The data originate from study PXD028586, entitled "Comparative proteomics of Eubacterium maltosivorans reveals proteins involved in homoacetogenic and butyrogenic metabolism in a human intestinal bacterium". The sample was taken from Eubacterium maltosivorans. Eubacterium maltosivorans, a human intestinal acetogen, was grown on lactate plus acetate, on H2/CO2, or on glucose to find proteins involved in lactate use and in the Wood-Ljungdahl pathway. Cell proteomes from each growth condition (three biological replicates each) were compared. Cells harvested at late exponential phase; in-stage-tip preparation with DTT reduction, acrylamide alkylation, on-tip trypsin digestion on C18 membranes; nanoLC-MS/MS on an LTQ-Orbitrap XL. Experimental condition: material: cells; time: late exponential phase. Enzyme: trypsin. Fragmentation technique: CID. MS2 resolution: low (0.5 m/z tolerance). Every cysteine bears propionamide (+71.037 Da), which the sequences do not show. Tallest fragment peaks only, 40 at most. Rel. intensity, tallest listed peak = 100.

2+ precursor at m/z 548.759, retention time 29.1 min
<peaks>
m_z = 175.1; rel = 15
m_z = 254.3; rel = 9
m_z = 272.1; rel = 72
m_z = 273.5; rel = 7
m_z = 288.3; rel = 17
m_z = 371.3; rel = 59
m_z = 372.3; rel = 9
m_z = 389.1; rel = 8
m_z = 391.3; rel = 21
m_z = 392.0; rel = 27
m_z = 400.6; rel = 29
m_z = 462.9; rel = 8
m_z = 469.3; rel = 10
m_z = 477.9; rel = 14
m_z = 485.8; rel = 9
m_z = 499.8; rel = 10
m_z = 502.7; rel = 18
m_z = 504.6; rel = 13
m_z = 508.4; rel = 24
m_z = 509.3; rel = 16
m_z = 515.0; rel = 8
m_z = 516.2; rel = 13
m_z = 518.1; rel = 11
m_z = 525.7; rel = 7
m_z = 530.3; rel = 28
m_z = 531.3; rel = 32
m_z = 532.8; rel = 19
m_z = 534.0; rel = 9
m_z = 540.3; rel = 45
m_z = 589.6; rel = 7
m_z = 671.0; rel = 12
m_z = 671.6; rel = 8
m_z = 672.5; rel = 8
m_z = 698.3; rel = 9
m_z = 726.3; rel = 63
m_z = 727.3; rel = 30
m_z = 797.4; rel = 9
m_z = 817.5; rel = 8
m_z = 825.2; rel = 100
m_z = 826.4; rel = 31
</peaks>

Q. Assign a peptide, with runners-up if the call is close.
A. {"(-17.03)-QADQYHVPR": "95%"}

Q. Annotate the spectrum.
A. y1 +R = 175.1; y2 +P = 272.1; y3 +V = 371.3; y4 +H = 508.4; y5 +Y = 671.6; b6 = 726.3; b7 +V = 825.2; a6 = 698.3; y3 isotope = 372.3; b6 isotope = 727.3; b7 isotope = 826.4

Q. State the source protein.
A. Elongation factor G (fusA, A0A4P9C8N5), residues 122 to 130.

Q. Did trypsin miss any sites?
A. It has none.